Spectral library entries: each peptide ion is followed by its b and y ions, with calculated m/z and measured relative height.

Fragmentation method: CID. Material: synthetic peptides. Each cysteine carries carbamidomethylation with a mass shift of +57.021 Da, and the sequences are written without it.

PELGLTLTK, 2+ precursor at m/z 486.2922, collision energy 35
m/z 147.113, I 1, label y1+
m/z 227.103, I 42, label b2+
m/z 248.160, I 4, label y2+
m/z 340.187, I 15, label b3+
m/z 361.245, I 3, label y3+
m/z 397.208, I 2, label b4+
m/z 462.292, I 9, label y4+
m/z 510.292, I 3, label b5+
m/z 575.376, I 5, label y5+
m/z 611.340, I 2, label b6+
m/z 632.398, I 41, label y6+
m/z 724.424, I 2, label b7+
m/z 745.482, I 100, label y7+
m/z 825.472, I 3, label b8+
m/z 874.524, I 19, label y8+

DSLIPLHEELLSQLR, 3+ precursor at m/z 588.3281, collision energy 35
m/z 175.119, I 1, label y1+
m/z 203.066, I 2, label b2+
m/z 288.203, I 4, label y2+
m/z 308.692, I 2, label y5++
m/z 316.150, I 14, label b3+
m/z 416.262, I 3, label y3+
m/z 429.234, I 20, label b4+
m/z 429.756, I 4, label y7++
m/z 503.294, I 16, label y4+
m/z 517.761, I 2, label b9++
m/z 562.807, I 4, label y9++
m/z 574.303, I 7, label b10++
m/z 616.378, I 7, label y5+
m/z 630.845, I 5, label b11++
m/z 667.875, I 100, label y11++
m/z 674.361, I 3, label b12++
m/z 724.417, I 68, label y12++
m/z 729.462, I 3, label y6+
m/z 738.391, I 4, label b13++
m/z 780.959, I 38, label y13++
m/z 794.933, I 3, label b14++
m/z 1034.515, I 1, label b9+
m/z 1147.599, I 2, label b10+

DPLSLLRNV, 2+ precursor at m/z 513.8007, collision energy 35
m/z 213.087, I 6, label b2+
m/z 232.129, I 20, label y2+
m/z 307.703, I 8, label y5++
m/z 326.171, I 42, label b3+
m/z 388.230, I 53, label y3+
m/z 398.240, I 9, label b7++
m/z 407.761, I 17, label y7++
m/z 413.203, I 37, label b4+
m/z 455.261, I 60, label b8++
m/z 456.287, I 21, label y8++
m/z 501.314, I 95, label y4+
m/z 526.287, I 16, label b5+
m/z 614.398, I 59, label y5+
m/z 639.371, I 38, label b6+
m/z 701.430, I 100, label y6+
m/z 795.472, I 71, label b7+
m/z 814.515, I 14, label y7+
m/z 909.515, I 19, label b8+
m/z 911.567, I 5, label y8+

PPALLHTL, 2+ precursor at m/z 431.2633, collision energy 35
m/z 132.102, I 1, label y1+
m/z 195.113, I 3, label b2+
m/z 233.150, I 22, label y2+
m/z 266.150, I 2, label b3+
m/z 315.192, I 29, label b6++
m/z 334.211, I 3, label y6++
m/z 365.716, I 100, label b7++
m/z 370.208, I 4, label y3+
m/z 379.234, I 9, label b4+
m/z 382.737, I 28, label y7++
m/z 483.293, I 5, label y4+
m/z 492.318, I 10, label b5+
m/z 596.377, I 4, label y5+
m/z 629.377, I 40, label b6+
m/z 667.414, I 8, label y6+
m/z 730.425, I 2, label b7+
m/z 764.466, I 16, label y7+

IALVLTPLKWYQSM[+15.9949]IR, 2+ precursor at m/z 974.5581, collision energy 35
m/z 288.203, I 1, label y2+
m/z 298.213, I 7, label b3+
m/z 397.281, I 12, label b4+
m/z 510.365, I 6, label b5+
m/z 522.270, I 3, label y4+
m/z 568.366, I 4, label b10++
m/z 611.413, I 10, label b6+
m/z 650.329, I 6, label y5+
m/z 669.355, I 13, label y10++
m/z 708.465, I 1, label b7+
m/z 713.926, I 6, label b12++
m/z 719.879, I 9, label y11++
m/z 776.421, I 18, label y12++
m/z 813.392, I 15, label y6+
m/z 821.549, I 3, label b8+
m/z 825.955, I 19, label y13++
m/z 830.960, I 26, label b14++
m/z 882.497, I 24, label y14++
m/z 949.644, I 4, label b9+
m/z 999.472, I 28, label y7+
m/z 1127.567, I 9, label y8+
m/z 1135.724, I 6, label b10+
m/z 1240.651, I 7, label y9+
m/z 1298.787, I 9, label b11+
m/z 1337.703, I 100, label y10+
m/z 1426.846, I 3, label b12+
m/z 1438.751, I 41, label y11+
m/z 1513.878, I 1, label b13+
m/z 1551.835, I 16, label y12+
m/z 1773.997, I 9, label b15+

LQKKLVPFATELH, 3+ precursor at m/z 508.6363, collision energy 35
m/z 156.077, I 6, label y1+
m/z 242.150, I 9, label b2+
m/z 269.161, I 12, label y2+
m/z 355.750, I 12, label b6++
m/z 398.203, I 9, label y3+
m/z 404.276, I 3, label b7++
m/z 407.708, I 100, label y7++
m/z 457.243, I 9, label y8++
m/z 477.810, I 16, label b8++
m/z 498.340, I 6, label b4+
m/z 499.251, I 34, label y4+
m/z 563.853, I 9, label b10++
m/z 570.288, I 31, label y5+
m/z 577.832, I 6, label y10++
m/z 611.424, I 6, label b5+
m/z 628.374, I 34, label b11++
m/z 641.880, I 44, label y11++
m/z 684.916, I 12, label b12++
m/z 710.492, I 47, label b6+
m/z 717.357, I 12, label y6+
m/z 814.409, I 25, label y7+

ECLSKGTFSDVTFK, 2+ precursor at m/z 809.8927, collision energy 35
m/z 290.081, I 6, label b2+
m/z 294.181, I 9, label y2+
m/z 395.229, I 12, label y3+
m/z 403.165, I 6, label b3+
m/z 472.740, I 16, label y8++
m/z 490.197, I 6, label b4+
m/z 494.297, I 31, label y4+
m/z 608.814, I 6, label y11++
m/z 609.324, I 12, label y5+
m/z 618.292, I 6, label b5+
m/z 665.356, I 16, label y12++
m/z 675.313, I 6, label b6+
m/z 696.356, I 16, label y6+
m/z 736.840, I 6, label b13++
m/z 745.371, I 28, label y13++
m/z 776.361, I 6, label b7+
m/z 843.425, I 16, label y7+
m/z 923.429, I 6, label b8+
m/z 944.472, I 12, label y8+
m/z 1001.494, I 100, label y9+
m/z 1125.488, I 22, label b10+
m/z 1129.589, I 19, label y10+
m/z 1216.621, I 28, label y11+
m/z 1224.557, I 6, label b11+
m/z 1325.604, I 6, label b12+
m/z 1329.705, I 6, label y12+
m/z 1472.673, I 6, label b13+

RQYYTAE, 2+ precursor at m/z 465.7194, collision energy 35
m/z 148.060, I 28, label y1+
m/z 219.098, I 19, label y2+
m/z 285.167, I 3, label b2+
m/z 320.145, I 11, label y3+
m/z 356.674, I 2, label b5++
m/z 392.193, I 13, label b6++
m/z 448.230, I 22, label b3+
m/z 483.209, I 7, label y4+
m/z 611.294, I 21, label b4+
m/z 646.272, I 3, label y5+
m/z 712.341, I 39, label b5+
m/z 783.378, I 100, label b6+

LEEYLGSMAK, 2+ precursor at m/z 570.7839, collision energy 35
m/z 218.150, I 3, label y2+
m/z 243.134, I 33, label b2+
m/z 247.126, I 1, label y5++
m/z 349.190, I 3, label y3+
m/z 372.177, I 11, label b3+
m/z 436.222, I 8, label y4+
m/z 493.244, I 45, label y5+
m/z 514.242, I 6, label y9++
m/z 535.240, I 10, label b4+
m/z 606.328, I 20, label y6+
m/z 648.324, I 18, label b5+
m/z 705.345, I 5, label b6+
m/z 769.391, I 28, label y7+
m/z 792.377, I 2, label b7+
m/z 898.434, I 100, label y8+
m/z 923.418, I 2, label b8+
m/z 994.455, I 9, label b9+
m/z 1027.476, I 6, label y9+

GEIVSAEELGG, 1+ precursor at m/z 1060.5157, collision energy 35
m/z 399.224, I 2, label b4+
m/z 557.293, I 2, label b6+
m/z 575.267, I 1, label y6+
m/z 662.299, I 5, label y7+
m/z 686.336, I 6, label b7+
m/z 761.368, I 7, label y8+
m/z 815.378, I 29, label b8+
m/z 874.452, I 1, label y9+
m/z 928.462, I 100, label b9+
m/z 985.484, I 64, label b10+

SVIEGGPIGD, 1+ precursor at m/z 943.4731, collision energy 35
m/z 300.192, I 5, label b3+
m/z 401.203, I 80, label y4+
m/z 429.234, I 2, label b4+
m/z 458.225, I 36, label y5+
m/z 515.246, I 78, label y6+
m/z 543.277, I 16, label b6+
m/z 640.330, I 14, label b7+
m/z 644.289, I 79, label y7+
m/z 753.414, I 100, label b8+
m/z 757.373, I 80, label y8+
m/z 810.436, I 84, label b9+

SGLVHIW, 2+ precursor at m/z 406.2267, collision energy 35
m/z 145.061, I 12, label b2+
m/z 205.097, I 24, label y1+
m/z 258.145, I 37, label b3+
m/z 318.181, I 13, label y2+
m/z 334.200, I 42, label y5++
m/z 357.213, I 13, label b4+
m/z 362.711, I 5, label y6++
m/z 455.240, I 29, label y3+
m/z 494.272, I 10, label b5+
m/z 554.309, I 100, label y4+
m/z 607.356, I 32, label b6+
m/z 667.393, I 40, label y5+
m/z 724.414, I 10, label y6+

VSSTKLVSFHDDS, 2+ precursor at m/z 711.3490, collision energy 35
m/z 336.104, I 2, label y3+
m/z 354.135, I 3, label y6++
m/z 358.221, I 1, label b7++
m/z 375.187, I 1, label b4+
m/z 473.163, I 24, label y4+
m/z 475.271, I 1, label b9++
m/z 503.282, I 6, label b5+
m/z 524.259, I 3, label y9++
m/z 543.801, I 13, label b10++
m/z 574.783, I 4, label y10++
m/z 601.314, I 40, label b11++
m/z 616.366, I 14, label b6+
m/z 618.299, I 15, label y11++
m/z 620.231, I 11, label y5+
m/z 658.828, I 100, label b12++
m/z 661.815, I 10, label y12++
m/z 715.435, I 4, label b7+
m/z 802.467, I 6, label b8+
m/z 806.332, I 16, label y7+
m/z 919.416, I 18, label y8+
m/z 949.535, I 15, label b9+
m/z 1047.510, I 6, label y9+
m/z 1086.594, I 4, label b10+
m/z 1148.558, I 3, label y10+
m/z 1201.621, I 1, label b11+
m/z 1235.590, I 3, label y11+